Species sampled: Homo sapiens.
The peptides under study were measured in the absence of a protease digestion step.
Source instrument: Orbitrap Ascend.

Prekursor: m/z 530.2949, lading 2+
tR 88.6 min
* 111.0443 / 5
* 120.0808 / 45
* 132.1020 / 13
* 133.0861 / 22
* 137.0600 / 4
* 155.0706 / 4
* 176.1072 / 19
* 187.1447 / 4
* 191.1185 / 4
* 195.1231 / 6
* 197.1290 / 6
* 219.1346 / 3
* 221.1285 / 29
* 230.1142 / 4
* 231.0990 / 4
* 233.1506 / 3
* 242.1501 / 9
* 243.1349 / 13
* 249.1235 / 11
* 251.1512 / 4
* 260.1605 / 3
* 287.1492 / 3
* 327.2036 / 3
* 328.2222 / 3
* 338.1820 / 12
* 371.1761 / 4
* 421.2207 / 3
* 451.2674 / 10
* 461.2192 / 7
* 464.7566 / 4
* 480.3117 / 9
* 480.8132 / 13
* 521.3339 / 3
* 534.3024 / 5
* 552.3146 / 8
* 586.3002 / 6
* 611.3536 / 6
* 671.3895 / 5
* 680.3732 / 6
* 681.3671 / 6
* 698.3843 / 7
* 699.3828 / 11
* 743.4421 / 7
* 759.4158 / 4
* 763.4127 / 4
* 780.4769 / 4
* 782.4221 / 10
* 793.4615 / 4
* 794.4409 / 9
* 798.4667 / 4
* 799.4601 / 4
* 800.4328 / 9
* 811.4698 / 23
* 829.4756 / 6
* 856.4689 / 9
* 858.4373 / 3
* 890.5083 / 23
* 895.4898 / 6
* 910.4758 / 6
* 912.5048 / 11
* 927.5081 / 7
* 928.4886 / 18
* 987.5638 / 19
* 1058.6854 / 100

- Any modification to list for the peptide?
  None.

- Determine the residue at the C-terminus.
  Leucine or isoleucine (L/I).

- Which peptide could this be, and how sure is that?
  1. FTLSHITQL	0.99

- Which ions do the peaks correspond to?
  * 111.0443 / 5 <unassigned>
* 120.0808 / 45 <F immonium>
* 132.1020 / 13 <y1>
* 133.0861 / 22 <unassigned>
* 137.0600 / 4 <unassigned>
* 155.0706 / 4 <unassigned>
* 176.1072 / 19 <unassigned>
* 187.1447 / 4 <unassigned>
* 191.1185 / 4 <unassigned>
* 195.1231 / 6 <unassigned>
* 197.1290 / 6 <unassigned>
* 219.1346 / 3 <unassigned>
* 221.1285 / 29 <a2>
* 230.1142 / 4 <TQ internal>
* 231.0990 / 4 <unassigned>
* 233.1506 / 3 <unassigned>
* 242.1501 / 9 <y2-H2O>
* 243.1349 / 13 <y2-NH3>
* 249.1235 / 11 <b2>
* 251.1512 / 4 <HI internal>
* 260.1605 / 3 <y2>
* 287.1492 / 3 <unassigned>
* 327.2036 / 3 <unassigned>
* 328.2222 / 3 <unassigned>
* 338.1820 / 12 <LSH internal>
* 371.1761 / 4 <unassigned>
* 421.2207 / 3 <unassigned>
* 451.2674 / 10 <LSHI internal>
* 461.2192 / 7 <unassigned>
* 464.7566 / 4 <unassigned>
* 480.3117 / 9 <unassigned>
* 480.8132 / 13 <unassigned>
* 521.3339 / 3 <unassigned>
* 534.3024 / 5 <unassigned>
* 552.3146 / 8 <unassigned>
* 586.3002 / 6 <b5>
* 611.3536 / 6 <y5>
* 671.3895 / 5 <a6>
* 680.3732 / 6 <y6-H2O>
* 681.3671 / 6 <b6-H2O>
* 698.3843 / 7 <y6>
* 699.3828 / 11 <b6>
* 743.4421 / 7 <unassigned>
* 759.4158 / 4 <unassigned>
* 763.4127 / 4 <unassigned>
* 780.4769 / 4 <unassigned>
* 782.4221 / 10 <b7-H2O>
* 793.4615 / 4 <y7-H2O>
* 794.4409 / 9 <y7-NH3>
* 798.4667 / 4 <unassigned>
* 799.4601 / 4 <unassigned>
* 800.4328 / 9 <b7>
* 811.4698 / 23 <y7>
* 829.4756 / 6 <unassigned>
* 856.4689 / 9 <unassigned>
* 858.4373 / 3 <unassigned>
* 890.5083 / 23 <unassigned>
* 895.4898 / 6 <y8-NH3>
* 910.4758 / 6 <b8-H2O>
* 912.5048 / 11 <unassigned>
* 927.5081 / 7 <unassigned>
* 928.4886 / 18 <b8>
* 987.5638 / 19 <unassigned>
* 1058.6854 / 100 <unassigned>
Apparently also in the isolation window: APFLRNVEL (2+, m/z 529.80): y6 = 743.44, b7 = 798.47, y7 = 890.51, b8 = 927.51, y8 = 987.56